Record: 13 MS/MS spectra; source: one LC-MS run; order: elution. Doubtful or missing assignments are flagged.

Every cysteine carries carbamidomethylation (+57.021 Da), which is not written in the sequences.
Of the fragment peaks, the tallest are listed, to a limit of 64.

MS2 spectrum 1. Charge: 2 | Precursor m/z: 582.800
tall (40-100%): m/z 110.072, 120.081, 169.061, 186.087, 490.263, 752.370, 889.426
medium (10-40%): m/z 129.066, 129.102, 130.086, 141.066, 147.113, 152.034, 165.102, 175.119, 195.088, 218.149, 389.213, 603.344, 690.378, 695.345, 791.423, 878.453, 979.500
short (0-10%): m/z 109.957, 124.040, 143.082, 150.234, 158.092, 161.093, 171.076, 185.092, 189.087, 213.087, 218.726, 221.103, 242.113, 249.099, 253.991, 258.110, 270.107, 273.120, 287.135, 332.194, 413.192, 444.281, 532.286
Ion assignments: 147.113 (y1) | 218.149 (y2) | 332.194 (y3) | 389.213 (y4) | 490.263 (y5) | 603.344 (y6) | 690.378 (y7) | 791.423 (y8) | 878.453 (y9) | 979.500 (y10) | 186.087 (b2) | 287.135 (b3) | 129.102 (y1-18) | 130.086 (y1-17) | 169.061 (b2-17) | 270.107 (b3-17) | 158.092 (a2) | 273.120 (internal TGN)
Top candidate: GQTSTSLTGNAK (0.99)
Backbone bonds with an ion: 10 of 11
From protein: Organic solvent tolerance-like N-terminal domain-containing protein (HMPREF9195_02060, A0AA87TE77)
Residues whose order the peaks leave open: G1-Q2

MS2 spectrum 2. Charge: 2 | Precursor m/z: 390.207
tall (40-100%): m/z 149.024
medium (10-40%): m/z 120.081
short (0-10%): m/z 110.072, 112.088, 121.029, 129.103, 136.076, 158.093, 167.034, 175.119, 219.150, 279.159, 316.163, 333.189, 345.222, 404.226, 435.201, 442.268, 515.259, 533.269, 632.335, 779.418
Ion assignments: 175.119 (y1) | 333.189 (y3) | 404.226 (y4) | 533.269 (y5) | 632.335 (y6) | 158.093 (y1-17) | 316.163 (y3-17) | 515.259 (y5-18) | 219.150 (a2) | 112.088 (imm. R-17) | 120.081 (imm. F)
Top candidate: FVEAGTR (0.99)
Backbone bonds with an ion: 5 of 6
From protein: ABC transporter domain-containing protein (HMPREF9195_01698, A0AA87NQH4)
Residues whose order the peaks leave open: G5-T6

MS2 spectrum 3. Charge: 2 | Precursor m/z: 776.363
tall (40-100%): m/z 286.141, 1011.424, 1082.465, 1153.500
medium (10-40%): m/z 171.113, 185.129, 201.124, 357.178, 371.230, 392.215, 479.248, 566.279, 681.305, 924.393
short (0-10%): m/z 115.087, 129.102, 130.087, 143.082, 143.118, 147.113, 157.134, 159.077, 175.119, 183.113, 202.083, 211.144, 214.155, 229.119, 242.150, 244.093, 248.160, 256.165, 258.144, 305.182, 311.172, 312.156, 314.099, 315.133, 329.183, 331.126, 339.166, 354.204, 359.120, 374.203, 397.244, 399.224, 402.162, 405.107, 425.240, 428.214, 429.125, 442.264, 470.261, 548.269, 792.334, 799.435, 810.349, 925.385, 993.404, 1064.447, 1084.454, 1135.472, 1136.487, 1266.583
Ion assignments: 147.113 (y1) | 248.160 (y2) | 305.182 (y3) | 392.215 (y4) | 479.248 (y5) | 566.279 (y6) | 681.305 (y7) | 810.349 (y8) | 924.393 (y9) | 1011.424 (y10) | 1082.465 (y11) | 1153.500 (y12) | 1266.583 (y13) | 171.113 (b2) | 286.141 (b3) | 399.224 (b4) | 470.261 (b5) | 129.102 (y1-18) | 130.087 (y1-17) | 374.203 (y4-18) | 548.269 (y6-18) | 792.334 (y8-18) | 1064.447 (y11-18) | 143.118 (a2) | 258.144 (a3) | 371.230 (a4) | 442.264 (a5) | 115.087 (internal AA-28) | 143.082 (internal AA) | 157.134 (internal IA-28) | 159.077 (internal AS) | 185.129 (internal IA) | 201.124 (internal DI-28) | 202.083 (internal SN) | 229.119 (internal DI) | 244.093 (internal NE) | 256.165 (internal IAA) | 331.126 (internal SNE) | 357.178 (internal GDIA) | 359.120 (internal NED) | 402.162 (internal ASNE)
Top candidate: LGDIAASNEDSSSGTK (0.99)
Backbone bonds with an ion: 14 of 15
From protein: Uncharacterized protein (HMPREF9195_00888, A0AA87NR89)
Residues whose order the peaks leave open: L1-G2

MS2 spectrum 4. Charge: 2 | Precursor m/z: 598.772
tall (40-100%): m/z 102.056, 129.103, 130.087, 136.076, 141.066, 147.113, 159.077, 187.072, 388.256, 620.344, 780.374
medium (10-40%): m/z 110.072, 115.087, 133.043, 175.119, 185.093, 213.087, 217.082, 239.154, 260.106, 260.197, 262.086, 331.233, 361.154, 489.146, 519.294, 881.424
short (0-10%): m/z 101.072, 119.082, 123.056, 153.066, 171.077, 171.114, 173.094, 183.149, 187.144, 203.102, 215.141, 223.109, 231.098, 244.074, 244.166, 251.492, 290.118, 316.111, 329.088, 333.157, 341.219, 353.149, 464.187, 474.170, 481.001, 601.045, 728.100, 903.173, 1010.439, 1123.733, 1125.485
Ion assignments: 147.113 (y1) | 260.197 (y2) | 331.233 (y3) | 388.256 (y4) | 519.294 (y5) | 620.344 (y6) | 780.374 (y7) | 881.424 (y8) | 1125.485 (y10) | 187.072 (b2) | 316.111 (b3) | 129.103 (y1-18) | 130.087 (y1-17) | 159.077 (a2) | 203.102 (internal ET-28) | 213.087 (internal ET-18) | 231.098 (internal ET) | 244.074 (internal TC-18) | 260.106 (internal MGA) | 262.086 (internal TC) | 290.118 (internal TMG) | 361.154 (internal TMGA) | 102.056 (imm. E) | 133.043 (imm. C(cam))
Top candidate: ADETCTMGALK (0.99)
Backbone bonds with an ion: 10 of 10
From protein: Bifunctional NAD(P)H-hydrate repair enzyme (nnrD, A0AA87NMM3)
Residues whose order the peaks leave open: none

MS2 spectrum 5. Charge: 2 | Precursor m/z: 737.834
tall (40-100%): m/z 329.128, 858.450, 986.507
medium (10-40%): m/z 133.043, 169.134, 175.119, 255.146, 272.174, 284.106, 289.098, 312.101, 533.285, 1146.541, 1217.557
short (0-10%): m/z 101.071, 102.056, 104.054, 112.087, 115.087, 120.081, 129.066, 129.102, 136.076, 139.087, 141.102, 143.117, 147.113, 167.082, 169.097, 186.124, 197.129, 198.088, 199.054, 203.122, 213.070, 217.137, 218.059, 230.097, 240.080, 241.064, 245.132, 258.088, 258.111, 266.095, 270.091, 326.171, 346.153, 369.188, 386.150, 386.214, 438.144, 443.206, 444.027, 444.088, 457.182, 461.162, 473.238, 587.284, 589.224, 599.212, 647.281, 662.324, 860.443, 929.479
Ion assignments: 175.119 (y1) | 272.174 (y2) | 386.214 (y3) | 533.285 (y4) | 662.324 (y5) | 858.450 (y7) | 929.479 (y8) | 986.507 (y9) | 1146.541 (y10) | 1217.557 (y11) | 258.088 (b2) | 329.128 (b3) | 255.146 (y2-17) | 369.188 (y3-17) | 240.080 (b2-18) | 599.212 (b6-18) | 133.043 (a1) | 230.097 (a2) | 101.071 (internal GA-28) | 129.066 (internal GA) | 141.102 (internal PA-28) | 169.097 (internal PA) | 169.134 (internal PV-28) | 197.129 (internal PV) | 218.059 (internal CG) | 289.098 (internal ACG) | 326.171 (internal PVE) | 386.150 (internal PACG) | 473.238 (internal PVEF) | 587.284 (internal PVEFN) | 102.056 (imm. E) | 112.087 (imm. R-17) | 120.081 (imm. F)
Top candidate: CPACGAPVEFNPR (0.99)
Backbone bonds with an ion: 10 of 12
From protein: TFIIB-type zinc ribbon-containing protein (HMPREF9195_02069, A0AA87NPD7)
Residues whose order the peaks leave open: C1-P2, P7-V8

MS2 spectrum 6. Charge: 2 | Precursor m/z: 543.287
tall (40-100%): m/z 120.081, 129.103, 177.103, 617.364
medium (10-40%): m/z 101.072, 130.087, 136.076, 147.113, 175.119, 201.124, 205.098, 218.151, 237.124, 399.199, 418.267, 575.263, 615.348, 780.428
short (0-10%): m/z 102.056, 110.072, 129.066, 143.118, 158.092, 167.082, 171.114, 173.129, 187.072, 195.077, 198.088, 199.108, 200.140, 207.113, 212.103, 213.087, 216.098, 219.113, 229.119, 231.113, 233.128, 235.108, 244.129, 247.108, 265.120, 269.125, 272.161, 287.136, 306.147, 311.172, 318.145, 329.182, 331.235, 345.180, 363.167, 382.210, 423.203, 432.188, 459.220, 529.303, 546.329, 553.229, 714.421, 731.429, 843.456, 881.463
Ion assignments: 147.113 (y1) | 218.151 (y2) | 331.235 (y3) | 418.267 (y4) | 546.329 (y5) | 617.364 (y6) | 780.428 (y7) | 205.098 (b2) | 306.147 (b3) | 129.103 (y1-18) | 130.087 (y1-17) | 200.140 (y2-18) | 201.124 (y2-17) | 529.303 (y5-17) | 177.103 (a2) | 198.088 (internal QS-18) | 207.113 (internal YA-28) | 216.098 (internal QS) | 235.108 (internal YA) | 237.124 (internal TY-28) | 247.108 (internal TY-18) | 265.120 (internal TY) | 269.125 (internal AQS-18) | 272.161 (internal SLA) | 287.136 (internal AQS) | 311.172 (internal QSL-18) | 329.182 (internal QSL) | 363.167 (internal YAQ) | 101.072 (imm. Q) | 120.081 (imm. F) | 136.076 (imm. Y)
Top candidate: GFTYAQSLAK (0.99)
Backbone bonds with an ion: 8 of 9
From protein: TIGR02185 family protein (HMPREF9195_00189, A0AA87THG7)
Residues whose order the peaks leave open: G1-F2
Looks chimeric with: SGVEVPETLR [z=2] - 175.119 (y1) | 244.129 (b3) | 615.348 (y5) | 714.421 (y6) | 843.456 (y7)

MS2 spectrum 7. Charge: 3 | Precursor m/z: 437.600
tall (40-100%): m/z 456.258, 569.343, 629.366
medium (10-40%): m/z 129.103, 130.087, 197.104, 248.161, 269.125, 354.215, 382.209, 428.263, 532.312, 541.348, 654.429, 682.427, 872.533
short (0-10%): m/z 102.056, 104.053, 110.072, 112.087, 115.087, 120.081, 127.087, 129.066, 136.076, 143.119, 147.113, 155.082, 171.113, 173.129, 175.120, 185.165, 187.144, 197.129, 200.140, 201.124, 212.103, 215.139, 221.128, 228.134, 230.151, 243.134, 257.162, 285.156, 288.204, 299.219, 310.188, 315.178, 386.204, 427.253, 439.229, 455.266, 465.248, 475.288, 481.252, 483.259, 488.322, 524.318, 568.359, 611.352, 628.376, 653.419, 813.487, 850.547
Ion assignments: 147.113 (y1) | 248.161 (y2) | 475.288 (y5) | 532.312 (y6) | 629.366 (y7) | 456.258 (b4) | 569.343 (b5) | 682.427 (b6) | 129.103 (y1-18) | 130.087 (y1-17) | 230.151 (y2-18) | 201.124 (y4-17^2+) | 611.352 (y7-18) | 197.104 (b2-17) | 310.188 (b3-17) | 439.229 (b4-17) | 299.219 (a3) | 428.263 (a4) | 541.348 (a5) | 654.429 (a6) | 127.087 (internal PG-28) | 143.119 (internal GI-28) | 155.082 (internal PG) | 171.113 (internal GI) | 187.144 (internal IT-28) | 197.129 (internal IT-18) | 212.103 (internal PGG) | 215.139 (internal IT) | 228.134 (internal GGI) | 243.134 (internal IE) | 269.125 (internal PGGG) | 285.156 (internal GGGI) | 382.209 (internal PGGGI) | 483.259 (internal PGGGIT) | 102.056 (imm. E) | 112.087 (imm. R-17)
Top candidate: GRIEILPGGGITK (0.99)
Backbone bonds with an ion: 7 of 12
From protein: PF03932 family protein CutC (cutC, A0AA87TE47)
Residues whose order the peaks leave open: G1-E4, G9-I11

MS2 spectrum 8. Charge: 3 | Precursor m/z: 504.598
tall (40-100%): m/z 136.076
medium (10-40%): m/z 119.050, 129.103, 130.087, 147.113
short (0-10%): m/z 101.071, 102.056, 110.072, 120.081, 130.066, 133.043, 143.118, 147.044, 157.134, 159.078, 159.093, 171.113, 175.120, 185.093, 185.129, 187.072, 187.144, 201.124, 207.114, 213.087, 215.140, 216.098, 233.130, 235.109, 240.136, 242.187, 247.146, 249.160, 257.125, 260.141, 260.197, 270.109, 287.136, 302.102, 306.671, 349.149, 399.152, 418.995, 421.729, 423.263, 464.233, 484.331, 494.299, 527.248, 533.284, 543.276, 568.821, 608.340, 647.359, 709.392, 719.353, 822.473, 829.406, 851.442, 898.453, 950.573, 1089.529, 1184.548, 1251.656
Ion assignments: 147.113 (y1) | 260.197 (y2) | 423.263 (y3) | 494.299 (y4) | 608.340 (y5) | 709.392 (y6) | 822.473 (y7) | 950.573 (y8) | 568.821 (y10^2+) | 1251.656 (y11) | 1089.529 (b10) | 129.103 (y1-18) | 130.087 (y1-17) | 242.187 (y2-18) | 233.130 (a2) | 159.078 (internal GE-28) | 185.093 (internal PD-28) | 187.072 (internal GE) | 187.144 (internal LT-28) | 207.114 (internal AY-28) | 213.087 (internal PD) | 215.140 (internal LT) | 216.098 (internal TN) | 235.109 (internal AY) | 270.109 (internal PDG) | 287.136 (internal TNA) | 349.149 (internal NAY) | 399.152 (internal PDGE) | 527.248 (internal PDGEK) | 102.056 (imm. E) | 136.076 (imm. Y)
Top candidate: YPDGEKLTNAYLK (0.99)
Backbone bonds with an ion: 10 of 12
From protein: Lipoprotein (HMPREF9195_01444, A0AA87NQL0)
Residues whose order the peaks leave open: Y1-P2, G4-E5

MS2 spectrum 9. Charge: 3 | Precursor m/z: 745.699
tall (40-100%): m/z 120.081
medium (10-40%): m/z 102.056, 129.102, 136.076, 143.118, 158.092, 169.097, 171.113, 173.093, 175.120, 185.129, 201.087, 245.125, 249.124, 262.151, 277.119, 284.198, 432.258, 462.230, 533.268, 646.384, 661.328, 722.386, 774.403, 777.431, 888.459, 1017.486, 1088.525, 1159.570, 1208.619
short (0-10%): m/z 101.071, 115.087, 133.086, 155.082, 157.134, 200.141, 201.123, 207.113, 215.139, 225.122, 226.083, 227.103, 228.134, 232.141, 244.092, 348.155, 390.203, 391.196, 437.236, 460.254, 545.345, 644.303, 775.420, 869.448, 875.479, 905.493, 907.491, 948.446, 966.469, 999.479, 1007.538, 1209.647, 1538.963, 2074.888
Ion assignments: 175.120 (y1) | 262.151 (y2) | 432.258 (y4) | 545.345 (y5) | 646.384 (y6) | 777.431 (y7) | 905.493 (y8) | 201.087 (b2) | 348.155 (b3) | 158.092 (y1-17) | 245.125 (y2-17) | 888.459 (y8-17) | 173.093 (a2) | 284.198 (internal LGI) | 101.071 (imm. Q) | 102.056 (imm. E) | 120.081 (imm. F)
Top candidate: AEFFSFGTNDLTQMTLGISR (0.45); AEFFSFGTNDLTQMTIGISR (0.45)
The I/L forms fit the peaks equally well.
Looks chimeric with: FELAYNGVAIAAENLQAAESR [z=3] - 277.119 (b2) | 390.203 (b3) | 391.196 (y3) | 462.230 (y4) | 533.268 (y5) | 661.328 (y6) | 1159.570 (y11)

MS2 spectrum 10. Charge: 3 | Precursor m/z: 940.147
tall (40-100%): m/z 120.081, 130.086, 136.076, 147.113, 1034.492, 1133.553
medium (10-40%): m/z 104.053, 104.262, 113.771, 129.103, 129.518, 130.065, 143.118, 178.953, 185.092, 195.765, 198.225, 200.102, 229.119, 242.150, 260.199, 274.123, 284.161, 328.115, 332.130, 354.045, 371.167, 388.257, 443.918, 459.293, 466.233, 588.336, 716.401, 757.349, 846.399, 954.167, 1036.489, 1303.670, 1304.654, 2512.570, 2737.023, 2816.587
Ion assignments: 147.113 (y1) | 260.199 (y2) | 388.257 (y4) | 459.293 (y5) | 588.336 (y6) | 716.401 (y7) | 1034.492 (y10) | 1133.553 (y11) | 1303.670 (y13) | 846.399 (b9) | 129.103 (y1-18) | 130.086 (y1-17) | 185.092 (b2-18) | 284.161 (b3-18) | 757.349 (b8-18) | 200.102 (internal AQ) | 229.119 (internal VE) | 242.150 (internal LQ) | 274.123 (internal AMA) | 332.130 (internal EAM) | 104.053 (imm. M)
Top candidate: TTVEAMAAAVSNAGLQGIVCSAQEAGAIK (0.90)
Backbone bonds with an ion: 10 of 28
From protein: Orotidine 5'-phosphate decarboxylase (pyrF, A0AA87NRT9)
Residues whose order the peaks leave open: T1-A9, V10-Q16, G17-I18, C20-A22, G26-A27

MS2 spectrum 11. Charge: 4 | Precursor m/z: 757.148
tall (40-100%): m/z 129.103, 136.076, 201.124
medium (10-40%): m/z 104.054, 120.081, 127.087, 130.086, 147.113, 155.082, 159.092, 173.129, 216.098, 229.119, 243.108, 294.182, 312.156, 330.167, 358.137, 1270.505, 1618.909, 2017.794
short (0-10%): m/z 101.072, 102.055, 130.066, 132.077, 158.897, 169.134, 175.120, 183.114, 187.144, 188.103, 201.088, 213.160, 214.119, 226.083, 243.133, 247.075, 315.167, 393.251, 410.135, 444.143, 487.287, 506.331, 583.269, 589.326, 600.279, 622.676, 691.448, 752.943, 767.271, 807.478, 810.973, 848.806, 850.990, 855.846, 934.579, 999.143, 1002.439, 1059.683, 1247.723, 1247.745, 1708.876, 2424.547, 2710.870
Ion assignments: 147.113 (y1) | 294.182 (y2) | 393.251 (y3) | 506.331 (y4) | 691.448 (y6) | 934.579 (y8) | 1247.745 (y11) | 752.943 (y14^2+) | 1618.909 (y15) | 229.119 (b2) | 330.167 (b3) | 129.103 (y1-18) | 130.086 (y1-17) | 850.990 (y16-17^2+) | 312.156 (b3-18) | 201.124 (a2) | 188.103 (internal NT-28) | 201.088 (internal AE) | 213.160 (internal LV) | 214.119 (internal VN) | 216.098 (internal NT) | 243.108 (internal NQ) | 243.133 (internal EL) | 247.075 (internal MD) | 315.167 (internal TVN) | 358.137 (internal NQD) | 101.072 (imm. Q) | 102.055 (imm. E) | 104.054 (imm. M) | 120.081 (imm. F) | 136.076 (imm. Y)
Top candidate: DLTVNQDYMDLVNTGVAELKDGKLVFK (0.90)
Backbone bonds with an ion: 11 of 26
From protein: Lipoprotein (HMPREF9195_01444, A0AA87NQL0)
Residues whose order the peaks leave open: D1-L2, V4-V12, T14-V16, A17-L19, K20-D21, G22-K23

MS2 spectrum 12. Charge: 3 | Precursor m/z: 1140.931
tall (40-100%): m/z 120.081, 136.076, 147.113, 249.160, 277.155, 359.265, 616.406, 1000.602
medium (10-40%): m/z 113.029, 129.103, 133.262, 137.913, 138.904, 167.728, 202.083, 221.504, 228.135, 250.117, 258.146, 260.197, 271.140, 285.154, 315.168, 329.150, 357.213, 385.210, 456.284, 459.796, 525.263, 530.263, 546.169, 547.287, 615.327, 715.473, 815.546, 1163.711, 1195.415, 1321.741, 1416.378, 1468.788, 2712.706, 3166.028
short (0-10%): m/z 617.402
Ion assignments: 147.113 (y1) | 260.197 (y2) | 359.265 (y3) | 616.406 (y6) | 715.473 (y7) | 1000.602 (y10) | 1321.741 (y13) | 277.155 (b2) | 547.287 (b5) | 129.103 (y1-18) | 530.263 (b5-17) | 249.160 (a2) | 202.083 (internal SN) | 228.135 (internal NL) | 258.146 (internal GLS) | 271.140 (internal VGN) | 285.154 (internal GNL) | 315.168 (internal LSN) | 357.213 (internal VVSA) | 385.210 (internal GEVV) | 120.081 (imm. F) | 136.076 (imm. Y)
Top candidate: IYVGNLNYATTEEGLSNLFGTYGEVVSAVVIK (0.90)
Backbone bonds with an ion: 9 of 31
From protein: RRM domain-containing protein (HMPREF9195_00380, A0AA87TFL9)
Residues whose order the peaks leave open: I1-Y2, V3-N5, L6-F19, G20-Y22, G23-V25, S27-V29

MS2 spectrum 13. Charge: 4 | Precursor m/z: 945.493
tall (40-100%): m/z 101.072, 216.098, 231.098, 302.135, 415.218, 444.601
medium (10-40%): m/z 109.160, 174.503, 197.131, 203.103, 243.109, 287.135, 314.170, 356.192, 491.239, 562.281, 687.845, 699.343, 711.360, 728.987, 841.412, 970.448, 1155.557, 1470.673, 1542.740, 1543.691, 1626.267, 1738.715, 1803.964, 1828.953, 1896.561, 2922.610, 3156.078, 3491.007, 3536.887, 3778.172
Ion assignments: 491.239 (y5) | 562.281 (y6) | 699.343 (y7) | 841.412 (y9) | 970.448 (y10) | 1470.673 (y15) | 231.098 (b2) | 302.135 (b3) | 415.218 (b4) | 203.103 (a2) | 287.135 (internal ASQ) | 314.170 (internal EAL) | 356.192 (internal IQN) | 101.072 (imm. Q)
Top candidate: TEALLEASQVIQNIASQTNLLAMNAAIEAAHAGETGK (0.90)
Backbone bonds with an ion: 9 of 36
From protein: Methyl-accepting chemotaxis protein (HMPREF9195_00042, A0AA87THI4)
Residues whose order the peaks leave open: T1-E2, L5-A22, M23-I27, G33-K37

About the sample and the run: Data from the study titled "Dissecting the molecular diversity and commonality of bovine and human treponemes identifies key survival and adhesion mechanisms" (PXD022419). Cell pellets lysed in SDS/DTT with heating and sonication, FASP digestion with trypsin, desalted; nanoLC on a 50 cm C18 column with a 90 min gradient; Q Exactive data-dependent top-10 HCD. The proteins had been digested by trypsin. Measurements were performed with Q Exactive as the instrument.